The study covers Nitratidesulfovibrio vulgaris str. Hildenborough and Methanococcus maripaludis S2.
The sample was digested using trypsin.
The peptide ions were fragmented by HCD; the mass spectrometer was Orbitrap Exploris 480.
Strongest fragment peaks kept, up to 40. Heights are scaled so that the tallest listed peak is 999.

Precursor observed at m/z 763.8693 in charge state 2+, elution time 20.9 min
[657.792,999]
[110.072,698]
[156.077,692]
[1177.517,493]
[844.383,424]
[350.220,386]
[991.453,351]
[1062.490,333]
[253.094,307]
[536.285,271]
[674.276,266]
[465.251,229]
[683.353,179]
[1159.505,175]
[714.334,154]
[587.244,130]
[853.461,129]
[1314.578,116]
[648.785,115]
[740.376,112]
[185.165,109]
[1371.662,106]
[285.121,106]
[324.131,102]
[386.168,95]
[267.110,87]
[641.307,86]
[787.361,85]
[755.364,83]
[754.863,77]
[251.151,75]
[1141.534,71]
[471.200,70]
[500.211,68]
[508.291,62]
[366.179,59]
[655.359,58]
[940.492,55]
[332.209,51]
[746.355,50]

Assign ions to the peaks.
110.07 -> Imm-H; 156.08 -> y1; 185.17 -> a2; 251.15 -> int. LH; 253.09 -> int. HD; 267.11 -> y2-H2O; 285.12 -> y2; 324.13 -> int. HDA; 332.21 -> b3-H2O; 350.22 -> b3; 366.18 -> int. LHD; 386.17 -> y3; 465.25 -> b4; 471.20 -> int. HDAF; 500.21 -> y4; 508.29 -> a5; 536.29 -> b5; 587.24 -> y5; 648.79 -> y12-H2O 2+; 655.36 -> a6; 657.79 -> y12 2+; 674.28 -> y6; 683.35 -> b6; 714.33 -> y13 2+; 740.38 -> b7; 754.86 -> parent-H2O 2+; 755.36 -> parent-H2O 2+ isotope; 787.36 -> y7; 844.38 -> y8; 853.46 -> b8; 940.49 -> b9; 991.45 -> y9; 1062.49 -> y10; 1159.51 -> y11-H2O; 1177.52 -> y11; 1314.58 -> y12; 1371.66 -> b13

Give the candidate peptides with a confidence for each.
VLHDAFGLSSNTEH
Est. probability: 99%
Could also be: nothing close

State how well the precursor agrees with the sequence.
The deviation from the calculated m/z of 763.8653 is +5.2 ppm.